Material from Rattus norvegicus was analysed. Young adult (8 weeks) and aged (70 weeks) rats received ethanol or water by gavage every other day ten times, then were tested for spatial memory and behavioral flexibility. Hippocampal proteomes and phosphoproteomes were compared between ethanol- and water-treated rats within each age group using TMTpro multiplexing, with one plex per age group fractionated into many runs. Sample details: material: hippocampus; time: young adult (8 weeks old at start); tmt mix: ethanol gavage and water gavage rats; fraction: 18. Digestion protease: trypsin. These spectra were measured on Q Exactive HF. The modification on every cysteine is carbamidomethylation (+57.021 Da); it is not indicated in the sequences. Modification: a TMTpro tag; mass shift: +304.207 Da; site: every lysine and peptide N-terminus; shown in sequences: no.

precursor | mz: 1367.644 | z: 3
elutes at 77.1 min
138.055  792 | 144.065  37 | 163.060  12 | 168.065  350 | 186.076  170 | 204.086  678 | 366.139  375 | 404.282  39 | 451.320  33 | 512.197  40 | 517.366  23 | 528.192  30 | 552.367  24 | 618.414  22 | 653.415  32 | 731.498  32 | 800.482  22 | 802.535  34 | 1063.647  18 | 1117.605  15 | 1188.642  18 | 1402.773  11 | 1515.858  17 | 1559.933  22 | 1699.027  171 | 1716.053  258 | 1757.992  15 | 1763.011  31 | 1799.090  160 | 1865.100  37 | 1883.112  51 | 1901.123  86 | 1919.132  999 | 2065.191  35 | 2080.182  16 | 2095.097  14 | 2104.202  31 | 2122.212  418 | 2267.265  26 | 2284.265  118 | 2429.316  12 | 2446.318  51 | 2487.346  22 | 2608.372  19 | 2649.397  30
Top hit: VLTLANFTTK, glycosylated (about 2385 Da of glycan, composition uncertain), fairly high
Observed mass: 4099.910 Da
Matched peaks: ox HexNAc fragment = 138.06; ox HexNAc fragment = 144.07; ox HexNAc-2H2O = 168.07; ox HexNAc-H2O = 186.08; ox HexNAc = 204.09; ox HexHexNAc = 366.14; b1 = 404.28; y1 = 451.32; ox HexHexNAcFuc = 512.20; b2 = 517.37; ox Hex2HexNAc = 528.19; y2 = 552.37; b3 = 618.41; y3 = 653.42; b4 = 731.50; y4 = 800.48; b5 = 802.54; b7 = 1063.65; Y0 = 1716.05; Y1 = 1919.13; Y1+Fuc = 2065.19; Y2 = 2122.21; Y3 = 2284.27; Y4 = 2446.32; Y5 = 2608.37